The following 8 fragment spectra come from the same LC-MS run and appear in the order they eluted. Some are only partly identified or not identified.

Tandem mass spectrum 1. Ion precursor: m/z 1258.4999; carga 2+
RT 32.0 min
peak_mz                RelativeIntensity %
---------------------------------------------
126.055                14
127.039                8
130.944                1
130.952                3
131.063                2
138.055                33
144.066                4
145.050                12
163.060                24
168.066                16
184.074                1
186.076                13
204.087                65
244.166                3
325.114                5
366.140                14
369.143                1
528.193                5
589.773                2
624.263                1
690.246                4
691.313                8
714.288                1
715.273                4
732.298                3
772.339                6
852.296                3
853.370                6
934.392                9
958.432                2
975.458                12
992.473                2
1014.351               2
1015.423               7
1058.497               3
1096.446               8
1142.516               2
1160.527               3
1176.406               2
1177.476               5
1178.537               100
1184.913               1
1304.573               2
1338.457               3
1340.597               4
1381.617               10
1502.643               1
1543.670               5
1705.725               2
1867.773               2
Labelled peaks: -
Likeliest peptide: unknown

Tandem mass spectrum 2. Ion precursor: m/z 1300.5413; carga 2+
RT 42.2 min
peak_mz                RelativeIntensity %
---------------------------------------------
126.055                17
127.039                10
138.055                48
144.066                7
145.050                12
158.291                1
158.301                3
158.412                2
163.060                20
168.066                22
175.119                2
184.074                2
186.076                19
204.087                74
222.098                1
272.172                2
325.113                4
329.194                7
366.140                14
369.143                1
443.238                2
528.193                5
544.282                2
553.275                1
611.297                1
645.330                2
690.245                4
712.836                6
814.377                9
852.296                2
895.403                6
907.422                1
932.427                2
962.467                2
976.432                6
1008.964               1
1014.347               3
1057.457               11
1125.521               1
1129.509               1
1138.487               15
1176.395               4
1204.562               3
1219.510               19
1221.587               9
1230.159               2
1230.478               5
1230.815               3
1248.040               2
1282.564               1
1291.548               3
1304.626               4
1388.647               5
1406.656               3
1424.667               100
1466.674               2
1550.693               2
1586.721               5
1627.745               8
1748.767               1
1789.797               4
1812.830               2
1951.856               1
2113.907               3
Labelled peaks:
175.119: y1
329.194: y3
443.238: y4
544.282: y5
645.330: y6
138.055: oxonium HexNAc fragment
144.066: oxonium HexNAc fragment
168.066: oxonium HexNAc-2H2O
186.076: oxonium HexNAc-H2O
204.087: oxonium HexNAc
366.140: oxonium HexHexNAc
528.193: oxonium Hex2HexNAc
611.297: Y0 2+
712.836: Y1 2+
814.377: Y2 2+
895.403: Y3 2+
976.432: Y4 2+
1057.457: Y5 2+
1221.587: Y0
1424.667: Y1
1627.745: Y2
1789.797: Y3
1951.856: Y4
2113.907: Y5
Likeliest peptide: LGEYN(HexNAc2Hex6)TTNPGR - probable
Explained intensity: 68% | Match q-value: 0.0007

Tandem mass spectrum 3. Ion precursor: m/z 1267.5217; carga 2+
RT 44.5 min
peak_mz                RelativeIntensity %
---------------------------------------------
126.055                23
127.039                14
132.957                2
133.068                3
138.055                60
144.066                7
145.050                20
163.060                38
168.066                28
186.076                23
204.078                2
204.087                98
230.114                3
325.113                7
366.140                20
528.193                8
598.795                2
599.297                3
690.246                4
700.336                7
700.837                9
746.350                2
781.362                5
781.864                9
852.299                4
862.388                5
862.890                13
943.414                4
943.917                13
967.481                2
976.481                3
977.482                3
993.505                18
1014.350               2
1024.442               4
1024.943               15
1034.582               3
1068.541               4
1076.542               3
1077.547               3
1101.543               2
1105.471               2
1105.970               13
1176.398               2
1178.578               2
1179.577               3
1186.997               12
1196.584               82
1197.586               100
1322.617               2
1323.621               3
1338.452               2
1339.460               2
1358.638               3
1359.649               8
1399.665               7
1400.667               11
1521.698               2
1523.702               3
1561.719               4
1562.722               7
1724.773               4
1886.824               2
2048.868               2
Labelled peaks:
230.114: b2
746.350: b7
138.055: oxonium HexNAc fragment
144.066: oxonium HexNAc fragment
168.066: oxonium HexNAc-2H2O
186.076: oxonium HexNAc-H2O
204.087: oxonium HexNAc
366.140: oxonium HexHexNAc
528.193: oxonium Hex2HexNAc
598.795: Y1 2+
700.336: Y2 2+
781.362: Y3 2+
862.388: Y4 2+
943.414: Y5 2+
993.505: Y0
1196.584: Y1
1399.665: Y2
1561.719: Y3
599.297: Y1 2+ 13C
700.837: Y2 2+ 13C
781.864: Y3 2+ 13C
1197.586: Y1 13C
1400.667: Y2 13C
Likeliest peptide: TQSALN(HexNAc2Hex7)MTK - probable
Explained intensity: 66% | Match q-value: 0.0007

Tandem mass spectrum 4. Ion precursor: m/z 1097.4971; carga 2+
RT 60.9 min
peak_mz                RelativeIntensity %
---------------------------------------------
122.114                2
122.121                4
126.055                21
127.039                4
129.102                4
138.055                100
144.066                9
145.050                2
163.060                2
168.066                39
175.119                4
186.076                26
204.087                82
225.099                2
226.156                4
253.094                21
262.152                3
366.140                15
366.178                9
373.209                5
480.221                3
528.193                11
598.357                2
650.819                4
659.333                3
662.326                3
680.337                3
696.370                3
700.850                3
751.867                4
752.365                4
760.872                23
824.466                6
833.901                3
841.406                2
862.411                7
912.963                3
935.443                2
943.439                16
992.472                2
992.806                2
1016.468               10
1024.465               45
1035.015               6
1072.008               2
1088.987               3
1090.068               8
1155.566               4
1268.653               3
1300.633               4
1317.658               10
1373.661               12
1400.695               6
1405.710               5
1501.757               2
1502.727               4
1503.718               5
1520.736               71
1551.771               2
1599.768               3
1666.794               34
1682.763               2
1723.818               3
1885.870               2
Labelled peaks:
175.119: y1
262.152: y2
253.094: b2
366.178: b3
480.221: b4
680.337: b6
662.326: b6-H2O
225.099: a2
138.055: oxonium HexNAc fragment
144.066: oxonium HexNAc fragment
168.066: oxonium HexNAc-2H2O
186.076: oxonium HexNAc-H2O
204.087: oxonium HexNAc
366.140: oxonium HexHexNAc
528.193: oxonium Hex2HexNAc
659.333: Y0 2+
760.872: Y1 2+
833.901: Y1+Fuc 2+
862.411: Y2 2+
943.439: Y3 2+
1024.465: Y4 2+
1317.658: Y0
1520.736: Y1
1666.794: Y1+Fuc
1723.818: Y2
1885.870: Y3
Likeliest peptide: DHLNTVYN(HexNAc2Hex2Fuc1)VSR - probable
Explained intensity: 76% | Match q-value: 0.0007

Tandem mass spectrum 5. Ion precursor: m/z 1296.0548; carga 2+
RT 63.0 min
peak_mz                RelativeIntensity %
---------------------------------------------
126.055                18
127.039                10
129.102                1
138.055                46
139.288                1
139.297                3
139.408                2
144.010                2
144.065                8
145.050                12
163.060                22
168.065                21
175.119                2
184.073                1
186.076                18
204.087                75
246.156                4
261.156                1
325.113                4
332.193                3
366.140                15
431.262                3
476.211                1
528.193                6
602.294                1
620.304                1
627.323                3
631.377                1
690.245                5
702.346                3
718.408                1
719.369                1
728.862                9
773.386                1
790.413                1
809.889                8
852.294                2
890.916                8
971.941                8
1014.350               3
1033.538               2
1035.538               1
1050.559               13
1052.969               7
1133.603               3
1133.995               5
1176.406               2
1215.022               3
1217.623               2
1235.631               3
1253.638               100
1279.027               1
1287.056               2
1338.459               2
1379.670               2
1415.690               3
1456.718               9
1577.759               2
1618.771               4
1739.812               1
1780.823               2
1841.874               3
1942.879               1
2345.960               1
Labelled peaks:
261.156: y2
332.193: y3
431.262: y4
631.377: y6
718.408: y7
620.304: b6
719.369: b7
790.413: b8
129.102: y1-H2O
602.294: b6-H2O
702.346: b7-NH3
773.386: b8-NH3
138.055: oxonium HexNAc fragment
144.065: oxonium HexNAc fragment
168.065: oxonium HexNAc-2H2O
186.076: oxonium HexNAc-H2O
204.087: oxonium HexNAc
366.140: oxonium HexHexNAc
528.193: oxonium Hex2HexNAc
627.323: Y1 2+
728.862: Y2 2+
809.889: Y3 2+
890.916: Y4 2+
971.941: Y5 2+
1050.559: Y0
1253.638: Y1
1456.718: Y2
1618.771: Y3
1780.823: Y4
1942.879: Y5
Likeliest peptide: AFN(HexNAc2Hex7)SSLVANK - probable
Explained intensity: 73% | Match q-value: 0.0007

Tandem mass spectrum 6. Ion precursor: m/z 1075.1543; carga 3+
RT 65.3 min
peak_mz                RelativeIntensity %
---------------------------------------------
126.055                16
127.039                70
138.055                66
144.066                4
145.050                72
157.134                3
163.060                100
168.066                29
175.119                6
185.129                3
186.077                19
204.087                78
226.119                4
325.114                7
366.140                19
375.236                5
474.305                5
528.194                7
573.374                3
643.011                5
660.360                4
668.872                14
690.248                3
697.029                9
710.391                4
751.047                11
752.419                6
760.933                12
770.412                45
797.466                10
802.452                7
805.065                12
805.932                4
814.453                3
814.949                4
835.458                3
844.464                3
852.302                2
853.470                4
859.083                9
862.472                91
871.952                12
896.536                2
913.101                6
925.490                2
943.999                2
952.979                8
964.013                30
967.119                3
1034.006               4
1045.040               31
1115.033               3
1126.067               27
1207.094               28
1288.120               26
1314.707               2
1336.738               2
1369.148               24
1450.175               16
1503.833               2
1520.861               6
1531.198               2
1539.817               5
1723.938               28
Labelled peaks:
175.119: y1
375.236: y3
474.305: y4
573.374: y5
797.466: y7
896.536: y8
1336.738: y12
668.872: y12 2+
185.129: b2
660.360: y12-NH3 2+
157.134: a2
138.055: oxonium HexNAc fragment
144.066: oxonium HexNAc fragment
168.066: oxonium HexNAc-2H2O
186.077: oxonium HexNAc-H2O
204.087: oxonium HexNAc
366.140: oxonium HexHexNAc
528.194: oxonium Hex2HexNAc
643.011: Y2 3+
697.029: Y3 3+
751.047: Y4 3+
760.933: Y0 2+
805.065: Y5 3+
862.472: Y1 2+
964.013: Y2 2+
1045.040: Y3 2+
1126.067: Y4 2+
1207.094: Y5 2+
1520.861: Y0
1723.938: Y1
226.119: int PQ
Likeliest peptide: IAPQTN(HexNAc2Hex8)VSHVVTVR - probable
Explained intensity: 54% | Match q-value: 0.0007

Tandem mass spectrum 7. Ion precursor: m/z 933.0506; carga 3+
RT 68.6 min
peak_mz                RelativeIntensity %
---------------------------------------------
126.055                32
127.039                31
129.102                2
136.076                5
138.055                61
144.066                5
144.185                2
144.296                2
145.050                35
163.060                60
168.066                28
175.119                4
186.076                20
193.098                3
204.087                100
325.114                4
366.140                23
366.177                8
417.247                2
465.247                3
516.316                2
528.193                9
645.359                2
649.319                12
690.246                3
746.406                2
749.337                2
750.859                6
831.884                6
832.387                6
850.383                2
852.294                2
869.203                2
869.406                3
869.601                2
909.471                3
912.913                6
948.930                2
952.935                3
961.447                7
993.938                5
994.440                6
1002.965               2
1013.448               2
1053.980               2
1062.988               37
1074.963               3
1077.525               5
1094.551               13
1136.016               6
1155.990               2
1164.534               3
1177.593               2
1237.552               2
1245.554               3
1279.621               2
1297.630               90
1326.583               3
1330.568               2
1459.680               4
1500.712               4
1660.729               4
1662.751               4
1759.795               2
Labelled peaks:
175.119: y1
417.247: y3
516.316: y4
645.359: y5
746.406: y6
909.471: y7
138.055: oxonium HexNAc fragment
144.066: oxonium HexNAc fragment
168.066: oxonium HexNAc-2H2O
186.076: oxonium HexNAc-H2O
204.087: oxonium HexNAc
366.140: oxonium HexHexNAc
528.193: oxonium Hex2HexNAc
649.319: Y1 2+
750.859: Y2 2+
831.884: Y3 2+
912.913: Y4 2+
993.938: Y5 2+
1094.551: Y0
1297.630: Y1
1500.712: Y2
1662.751: Y3
136.076: Imm-Y
832.387: Y3 2+ 13C
994.440: Y5 2+ 13C
Likeliest peptide: AN(HexNAc2Hex8)YTEVIER - probable
Explained intensity: 59% | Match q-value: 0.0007

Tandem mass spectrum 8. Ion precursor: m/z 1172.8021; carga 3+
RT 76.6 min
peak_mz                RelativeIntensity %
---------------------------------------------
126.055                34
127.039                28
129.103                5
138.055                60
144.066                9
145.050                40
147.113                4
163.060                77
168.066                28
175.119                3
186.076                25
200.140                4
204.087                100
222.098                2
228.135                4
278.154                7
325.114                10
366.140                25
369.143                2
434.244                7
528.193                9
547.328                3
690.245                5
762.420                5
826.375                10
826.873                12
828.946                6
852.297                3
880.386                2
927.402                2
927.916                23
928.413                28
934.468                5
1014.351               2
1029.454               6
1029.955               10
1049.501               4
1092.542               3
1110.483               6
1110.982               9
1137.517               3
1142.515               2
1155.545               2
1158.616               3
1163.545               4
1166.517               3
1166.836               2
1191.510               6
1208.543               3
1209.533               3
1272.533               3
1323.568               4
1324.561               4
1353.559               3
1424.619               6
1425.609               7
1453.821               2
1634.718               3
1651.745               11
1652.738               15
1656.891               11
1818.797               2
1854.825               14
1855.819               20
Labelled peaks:
147.113: y1
278.154: y2
434.244: y4
547.328: y5
762.420: y7
934.468: y9
1208.543: y11
1323.568: y12
1424.619: y13
228.135: b2
129.103: y1-H2O
1191.510: y11-NH3
200.140: a2
138.055: oxonium HexNAc fragment
144.066: oxonium HexNAc fragment
168.066: oxonium HexNAc-2H2O
186.076: oxonium HexNAc-H2O
204.087: oxonium HexNAc
366.140: oxonium HexHexNAc
528.193: oxonium Hex2HexNAc
826.375: Y0 2+
927.916: Y1 2+
1029.454: Y2 2+
1110.483: Y3 2+
1272.533: Y5 2+
1651.745: Y0
1854.825: Y1
826.873: Y0 2+ 13C
928.413: Y1 2+ 13C
1029.955: Y2 2+ 13C
1110.982: Y3 2+ 13C
1324.561: y12 13C
1652.738: Y0 13C
1855.819: Y1 13C
Likeliest peptide: N(HexNAc2Hex9)LTDC(cam)NGDSQIGVMK - probable
Explained intensity: 64% | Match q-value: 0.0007

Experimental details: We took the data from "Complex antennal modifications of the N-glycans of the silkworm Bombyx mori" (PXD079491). Sample organism: Bombyx mori. Sample details: extract: HILIC glycopeptide enrichment, trypsin in-solution digest. The proteins had been digested by trypsin. The spectra come from Q Exactive HF, and fragmentation was by HCD.